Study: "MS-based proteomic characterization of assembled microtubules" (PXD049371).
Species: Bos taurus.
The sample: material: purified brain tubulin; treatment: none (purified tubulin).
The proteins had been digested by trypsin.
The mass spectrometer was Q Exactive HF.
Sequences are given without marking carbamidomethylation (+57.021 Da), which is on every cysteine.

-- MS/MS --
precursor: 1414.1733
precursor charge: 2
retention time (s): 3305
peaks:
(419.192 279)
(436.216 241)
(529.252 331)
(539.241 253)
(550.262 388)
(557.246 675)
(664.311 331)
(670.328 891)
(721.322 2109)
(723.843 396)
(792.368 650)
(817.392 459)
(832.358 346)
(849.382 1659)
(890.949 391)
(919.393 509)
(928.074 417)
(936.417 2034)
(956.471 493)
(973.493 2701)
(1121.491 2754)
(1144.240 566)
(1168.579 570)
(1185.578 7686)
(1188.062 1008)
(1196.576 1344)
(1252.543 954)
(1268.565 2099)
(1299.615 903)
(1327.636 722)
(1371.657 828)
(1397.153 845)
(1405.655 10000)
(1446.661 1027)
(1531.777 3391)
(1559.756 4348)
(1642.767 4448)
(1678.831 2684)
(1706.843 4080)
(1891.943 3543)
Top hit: SGAFGHLFRPDNFIFGQSGAGNNW[+31.9898]AK (90%)
Calculated mass: 2826.3263 Da
Error: +2.0 ppm
Intensity explained: 87%
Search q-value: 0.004
Protein match: Tubulin beta-3 chain (TUBB3, Q2T9S0)
Protein positions: 78-103
Neutral mass: 2826.332 Da
Interpreted peaks: y3 = 436.216, y4 = 550.262, y5 = 664.311, y6 = 721.322, y7 = 792.368, y8 = 849.382, y9 = 936.417, y11 = 1121.491, y12 = 1268.565, y15 = 1642.767, b6 = 557.246, b7 = 670.328, b8 = 817.392, b9 = 973.493, b11 = 1185.578, b12 = 1299.615, b13(2+) = 723.843, b14 = 1559.756, b15 = 1706.843, b17 = 1891.943, b23(2+) = 1196.576, y3-NH3 = 419.192, y8-NH3 = 832.358, y9-NH3 = 919.393, b6-H2O = 539.241, b9-NH3 = 956.471, b23-NH3(2+) = 1188.062, a6 = 529.252, a14 = 1531.777, p-NH3(2+) = 1405.655